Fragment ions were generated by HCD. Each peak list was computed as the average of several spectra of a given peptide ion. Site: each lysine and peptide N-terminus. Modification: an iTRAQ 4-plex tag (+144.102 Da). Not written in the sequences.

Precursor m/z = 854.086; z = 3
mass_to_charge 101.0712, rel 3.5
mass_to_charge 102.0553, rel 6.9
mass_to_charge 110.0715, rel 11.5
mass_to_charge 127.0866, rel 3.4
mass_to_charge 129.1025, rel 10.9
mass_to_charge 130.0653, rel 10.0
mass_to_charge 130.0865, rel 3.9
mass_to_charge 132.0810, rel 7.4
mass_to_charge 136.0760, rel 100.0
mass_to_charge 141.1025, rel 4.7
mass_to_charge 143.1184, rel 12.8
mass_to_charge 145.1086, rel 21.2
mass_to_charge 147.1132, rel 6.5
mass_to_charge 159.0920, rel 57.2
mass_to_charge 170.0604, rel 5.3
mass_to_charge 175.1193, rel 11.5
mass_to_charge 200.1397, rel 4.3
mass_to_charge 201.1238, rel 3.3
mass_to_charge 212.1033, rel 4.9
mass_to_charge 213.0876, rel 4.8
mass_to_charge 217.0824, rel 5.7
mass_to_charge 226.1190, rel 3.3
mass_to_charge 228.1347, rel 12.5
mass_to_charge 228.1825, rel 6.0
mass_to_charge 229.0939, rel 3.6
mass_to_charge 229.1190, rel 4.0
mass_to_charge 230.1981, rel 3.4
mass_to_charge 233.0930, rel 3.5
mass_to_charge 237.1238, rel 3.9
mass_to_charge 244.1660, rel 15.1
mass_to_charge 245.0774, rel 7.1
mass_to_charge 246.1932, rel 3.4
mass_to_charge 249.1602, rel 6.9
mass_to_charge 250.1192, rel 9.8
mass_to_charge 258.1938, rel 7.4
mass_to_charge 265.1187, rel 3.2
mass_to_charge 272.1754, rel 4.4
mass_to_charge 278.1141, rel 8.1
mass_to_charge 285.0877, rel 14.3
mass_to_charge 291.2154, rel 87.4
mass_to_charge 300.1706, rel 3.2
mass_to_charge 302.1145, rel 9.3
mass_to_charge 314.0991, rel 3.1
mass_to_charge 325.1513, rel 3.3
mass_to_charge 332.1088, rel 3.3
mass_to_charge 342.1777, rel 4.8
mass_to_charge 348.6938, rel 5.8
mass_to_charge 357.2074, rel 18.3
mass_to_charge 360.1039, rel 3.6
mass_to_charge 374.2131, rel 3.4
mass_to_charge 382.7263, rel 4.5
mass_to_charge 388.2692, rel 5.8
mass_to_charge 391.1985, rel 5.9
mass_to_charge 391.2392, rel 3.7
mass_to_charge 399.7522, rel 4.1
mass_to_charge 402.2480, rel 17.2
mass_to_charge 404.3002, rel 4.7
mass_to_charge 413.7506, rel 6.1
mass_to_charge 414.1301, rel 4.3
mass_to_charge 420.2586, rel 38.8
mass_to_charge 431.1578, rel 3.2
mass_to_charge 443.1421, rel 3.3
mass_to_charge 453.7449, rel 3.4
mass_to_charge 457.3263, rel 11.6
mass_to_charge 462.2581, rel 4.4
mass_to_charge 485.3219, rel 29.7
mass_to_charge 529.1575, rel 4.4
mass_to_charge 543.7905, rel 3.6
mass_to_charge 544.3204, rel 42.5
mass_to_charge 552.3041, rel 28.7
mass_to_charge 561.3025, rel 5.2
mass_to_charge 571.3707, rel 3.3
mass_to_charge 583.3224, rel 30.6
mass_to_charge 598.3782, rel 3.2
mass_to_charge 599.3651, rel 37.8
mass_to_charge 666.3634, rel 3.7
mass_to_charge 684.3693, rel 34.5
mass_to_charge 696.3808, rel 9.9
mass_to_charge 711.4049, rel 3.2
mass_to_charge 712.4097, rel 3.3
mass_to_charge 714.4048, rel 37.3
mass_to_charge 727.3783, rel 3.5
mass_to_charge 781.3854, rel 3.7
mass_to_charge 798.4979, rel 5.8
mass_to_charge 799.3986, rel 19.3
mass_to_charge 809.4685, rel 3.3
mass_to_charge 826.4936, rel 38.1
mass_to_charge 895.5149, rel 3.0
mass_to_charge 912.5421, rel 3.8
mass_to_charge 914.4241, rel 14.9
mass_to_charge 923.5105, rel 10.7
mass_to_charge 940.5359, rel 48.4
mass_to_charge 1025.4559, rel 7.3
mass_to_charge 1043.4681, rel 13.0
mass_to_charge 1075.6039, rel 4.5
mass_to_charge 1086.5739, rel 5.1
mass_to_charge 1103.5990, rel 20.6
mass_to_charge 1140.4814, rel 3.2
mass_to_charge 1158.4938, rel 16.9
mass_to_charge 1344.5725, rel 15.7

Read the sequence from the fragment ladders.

At charge 3+, a precursor m/z of 854.086 gives a neutral mass of 2559.236 Da.

We read the y series from the C-terminus, starting from water plus a proton (19.018):
y1 291.2154: +272.1976 = K(+144.10)
y2 420.2586: +129.0432 = E
y3 583.3224: +163.0638 = Y
y4 684.3693: +101.0469 = T
y5 799.3986: +115.0293 = D
y6 914.4241: +115.0255 = D
y7 1043.4681: +129.0440 = E
y8 1158.4938: +115.0257 = D
y9 1344.5725: +186.0787 = W
Subtract the last y ion from the whole peptide (MH+): 1215.67 = a stretch that the mass alone does not identify

Beginning at a proton (1.007), read the b ions from the N-terminus:
b1 258.1938: +257.1865 = L/I with the terminal +144.10
b3 485.3219: +227.1281 = a gap that may be A + R, or L/I + N, or Q + V (this step gives no order)
b4 599.3651: +114.0432 = N
b6 826.4936: +227.1285 = a gap that may be A + R, or L/I + N, or Q + V (this step gives no order)
b7 940.5359: +114.0423 = N
b8 1103.5990: +163.0631 = Y

b 1103.5990 plus y 1344.5725 differs from the neutral mass plus two protons by 113.08 = L/I

Reading, N- to C-terminus: L<227.1281>N<227.1285>NYLWDEDDTYEK (unresolved stretches are given as masses). L stands for leucine or isoleucine, which have the same mass.

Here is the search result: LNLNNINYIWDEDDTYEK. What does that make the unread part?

227.1281 = NL (calculated 227.127)
227.1285 = NI (calculated 227.127)
The whole peptide comes to 2559.237 Da, against 2559.236 measured.

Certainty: 99%
Peaks accounted for:
m/z 291.2154: y1 +K
m/z 420.2586: y2 +E
m/z 583.3224: y3 +Y
m/z 684.3693: y4 +T
m/z 799.3986: y5 +D
m/z 914.4241: y6 +D
m/z 1043.4681: y7 +E
m/z 1158.4938: y8 +D
m/z 1344.5725: y9 +W
m/z 258.1938: b1 +L
m/z 485.3219: b3 +NL
m/z 599.3651: b4 +N
m/z 826.4936: b6 +NI
m/z 940.5359: b7 +N
m/z 1103.5990: b8 +Y
m/z 402.2480: y2-H2O
m/z 666.3634: y4-H2O
m/z 781.3854: y5-H2O
m/z 391.1985: y5-H2O^2+
m/z 1025.4559: y7-H2O
m/z 1140.4814: y8-H2O
m/z 696.3808: b5-NH3
m/z 809.4685: b6-NH3
m/z 923.5105: b7-NH3
m/z 1086.5739: b8-NH3
m/z 230.1981: a1
m/z 457.3263: a3
m/z 571.3707: a4
m/z 798.4979: a6
m/z 912.5421: a7
m/z 1075.6039: a8
m/z 200.1397: int NL-CO
m/z 217.0824: int DT
m/z 228.1347: int NL
m/z 229.0939: int NN
m/z 237.1238: int TY-CO
m/z 245.0774: int DE
m/z 250.1192: int NY-CO
m/z 265.1187: int TY
m/z 272.1754: int IW-CO
m/z 278.1141: int NY
m/z 300.1706: int IW
m/z 302.1145: int WD
m/z 314.0991: int DDT-H2O
m/z 332.1088: int DDT
m/z 342.1777: int NLN
m/z 360.1039: int DED
m/z 431.1578: int WDE
m/z 102.0553: immonium E
m/z 136.0760: immonium Y
m/z 159.0920: immonium W
m/z 145.1086: whole tag